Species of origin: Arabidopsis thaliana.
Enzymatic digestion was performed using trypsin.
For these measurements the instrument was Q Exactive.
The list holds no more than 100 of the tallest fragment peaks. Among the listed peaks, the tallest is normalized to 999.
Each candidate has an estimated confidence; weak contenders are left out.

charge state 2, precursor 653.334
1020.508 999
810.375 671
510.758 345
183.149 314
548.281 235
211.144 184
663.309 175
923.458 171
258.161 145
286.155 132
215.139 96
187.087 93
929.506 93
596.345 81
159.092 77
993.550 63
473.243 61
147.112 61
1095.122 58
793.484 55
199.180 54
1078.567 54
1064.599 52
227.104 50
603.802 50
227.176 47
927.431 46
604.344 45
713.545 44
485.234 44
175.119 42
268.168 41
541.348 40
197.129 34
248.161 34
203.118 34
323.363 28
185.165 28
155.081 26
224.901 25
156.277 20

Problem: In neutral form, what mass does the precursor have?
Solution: Mass (neutral) 1304.653 Da, computed as (m/z − 1.00728) × 2.

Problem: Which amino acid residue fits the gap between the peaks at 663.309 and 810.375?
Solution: Between the peaks lies a gap of 147.066, matching phenylalanine (F), for which the residue mass is 147.068.

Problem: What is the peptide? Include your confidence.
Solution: VWPIFDSAQSR [0.99]

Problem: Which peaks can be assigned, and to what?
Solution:
- 159.092: imm(W)
- 175.119: y1
- 183.149: int PI-CO
- 211.144: int PI
- 258.161: a2
- 286.155: b2
- 473.243: int PIFD
- 510.758: y9^2
- 548.281: y5
- 603.802: y10^2
- 663.309: y6
- 810.375: y7
- 923.458: y8
- 1020.508: y9

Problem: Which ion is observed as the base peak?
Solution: m/z 1020.508 is labelled y9, which refers to the last 9 residues (PIFDSAQSR), charge 1+.

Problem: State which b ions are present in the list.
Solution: b2.

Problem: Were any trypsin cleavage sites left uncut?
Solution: No missed cleavages.